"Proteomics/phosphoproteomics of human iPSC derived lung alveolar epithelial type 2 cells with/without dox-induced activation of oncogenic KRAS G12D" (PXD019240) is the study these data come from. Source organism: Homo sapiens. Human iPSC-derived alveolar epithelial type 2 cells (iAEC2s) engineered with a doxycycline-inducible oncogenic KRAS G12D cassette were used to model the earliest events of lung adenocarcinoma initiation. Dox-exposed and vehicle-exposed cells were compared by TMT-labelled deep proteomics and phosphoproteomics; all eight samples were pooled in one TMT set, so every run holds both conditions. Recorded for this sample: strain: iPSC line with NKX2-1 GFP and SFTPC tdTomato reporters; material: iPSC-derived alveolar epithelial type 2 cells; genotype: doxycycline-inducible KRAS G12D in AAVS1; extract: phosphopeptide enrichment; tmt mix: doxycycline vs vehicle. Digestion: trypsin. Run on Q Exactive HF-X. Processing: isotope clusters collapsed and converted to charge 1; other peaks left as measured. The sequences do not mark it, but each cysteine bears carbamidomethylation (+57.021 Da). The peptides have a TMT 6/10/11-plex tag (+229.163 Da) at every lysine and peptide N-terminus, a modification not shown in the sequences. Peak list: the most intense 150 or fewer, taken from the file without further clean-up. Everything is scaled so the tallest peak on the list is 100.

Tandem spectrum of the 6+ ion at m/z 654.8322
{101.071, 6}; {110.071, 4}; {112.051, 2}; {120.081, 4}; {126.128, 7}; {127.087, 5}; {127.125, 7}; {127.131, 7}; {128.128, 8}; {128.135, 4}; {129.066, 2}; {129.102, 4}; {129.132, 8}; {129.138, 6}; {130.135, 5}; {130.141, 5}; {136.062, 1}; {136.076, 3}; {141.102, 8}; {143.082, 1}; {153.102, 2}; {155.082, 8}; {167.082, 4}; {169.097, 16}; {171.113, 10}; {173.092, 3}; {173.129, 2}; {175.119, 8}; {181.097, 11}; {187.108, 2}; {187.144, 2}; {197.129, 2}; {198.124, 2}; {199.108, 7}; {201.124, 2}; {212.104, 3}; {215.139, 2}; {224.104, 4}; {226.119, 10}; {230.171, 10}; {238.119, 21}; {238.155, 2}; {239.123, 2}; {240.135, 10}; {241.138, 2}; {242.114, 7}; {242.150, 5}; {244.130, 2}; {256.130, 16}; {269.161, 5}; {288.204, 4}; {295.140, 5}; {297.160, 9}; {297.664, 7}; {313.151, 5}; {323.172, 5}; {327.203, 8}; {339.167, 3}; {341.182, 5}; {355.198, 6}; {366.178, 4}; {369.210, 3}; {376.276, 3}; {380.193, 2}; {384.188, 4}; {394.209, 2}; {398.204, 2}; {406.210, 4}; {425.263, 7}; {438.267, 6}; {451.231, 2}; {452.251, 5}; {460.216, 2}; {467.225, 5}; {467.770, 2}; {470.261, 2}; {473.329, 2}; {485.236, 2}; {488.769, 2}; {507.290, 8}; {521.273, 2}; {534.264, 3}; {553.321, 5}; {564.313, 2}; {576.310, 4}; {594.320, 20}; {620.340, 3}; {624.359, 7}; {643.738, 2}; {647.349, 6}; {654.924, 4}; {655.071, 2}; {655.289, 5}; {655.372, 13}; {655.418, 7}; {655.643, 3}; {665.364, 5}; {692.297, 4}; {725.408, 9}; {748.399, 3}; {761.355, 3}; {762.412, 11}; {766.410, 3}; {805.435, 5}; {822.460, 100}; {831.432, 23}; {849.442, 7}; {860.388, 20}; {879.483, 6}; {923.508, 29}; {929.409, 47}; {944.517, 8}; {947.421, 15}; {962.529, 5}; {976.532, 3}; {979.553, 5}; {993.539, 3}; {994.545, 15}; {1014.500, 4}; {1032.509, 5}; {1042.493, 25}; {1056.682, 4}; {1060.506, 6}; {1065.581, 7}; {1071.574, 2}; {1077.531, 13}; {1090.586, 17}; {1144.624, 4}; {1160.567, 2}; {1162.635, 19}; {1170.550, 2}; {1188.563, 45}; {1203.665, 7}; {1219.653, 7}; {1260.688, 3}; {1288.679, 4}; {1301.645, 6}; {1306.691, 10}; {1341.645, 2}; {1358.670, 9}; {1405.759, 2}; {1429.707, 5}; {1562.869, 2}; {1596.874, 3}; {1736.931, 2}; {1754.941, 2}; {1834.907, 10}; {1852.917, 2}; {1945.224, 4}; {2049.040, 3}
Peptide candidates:
- AHSS[+79.9663]PASLQLGAVS[+79.9663]PGTLTPTGVVSGPAATPTAQHLR (0.30)
- AHS[+79.9663]SPASLQLGAVS[+79.9663]PGTLTPTGVVSGPAATPTAQHLR (0.25)
- AHSS[+79.9663]PASLQLGAVSPGTLT[+79.9663]PTGVVSGPAATPTAQHLR (0.15)
- AHS[+79.9663]SPASLQLGAVSPGTLT[+79.9663]PTGVVSGPAATPTAQHLR (0.10)
These differ only in where the modification sits.
What each peak is (best match):
101.071  imm(Q)
110.071  imm(H)
126.128  reporter
127.087  internal PG-CO
127.125  reporter
127.131  reporter
128.128  reporter
128.135  reporter
129.066  internal GA
129.132  reporter
129.138  reporter
130.135  reporter
130.141  reporter
141.102  internal PA-CO
143.082  internal AA
155.082  internal PG
169.097  internal PA
171.113  internal LG
173.092  internal AT
173.129  internal SL-CO
175.119  y(1)
181.097  internal TP-H2O
187.108  internal VS
187.144  internal TL-CO
197.129  internal TL-H2O
199.108  internal TP
201.124  internal SL
215.139  internal TL
224.104  internal SGP-H2O
226.119  internal GPA
230.171  tag ion
238.119  internal PAS-H2O
239.123  internal PAS-H2O M+1
240.135  internal PAA
241.138  internal PAA M+1
242.114  internal SGP
242.150  internal LQ
244.130  internal VSG
256.130  internal PAS
288.204  y(2)
313.151  internal SGPA
341.182  internal VSGP
355.198  internal PTGV
398.204  internal PTAQ
425.263  y(3)
438.267  b(2)
470.261  internal PGTLT
488.769  y(9)-H2O 2+
507.290  b(3)-H2O
553.321  y(4)
594.320  b(4)-H3PO4
624.359  y(5)
692.297  b(4)
725.408  y(6)
762.412  b(6)-H3PO4
805.435  y(7)-NH3
822.460  y(7)
849.442  b(7)-H3PO4
860.388  b(6)
923.508  y(8)
929.409  b(7)-H2O
947.421  b(7)
962.529  b(8)-H3PO4
976.532  y(9)-H2O
994.545  y(9)
1032.509  a(8)
1042.493  b(8)-H2O
1060.506  b(8)
1065.581  y(10)
1090.586  b(9)-H3PO4
1144.624  y(11)-H2O
1160.567  a(9)
1162.635  y(11)
1170.550  b(9)-H2O
1188.563  b(9)
1203.665  b(10)-H3PO4
1219.653  y(12)
1260.688  b(11)-H3PO4
1288.679  y(13)-H2O
1301.645  b(10)
1306.691  y(13)
1341.645  b(11)-NH3
1358.670  b(11)
1405.759  y(14)
1429.707  b(12)
1852.917  b(17)-H3PO4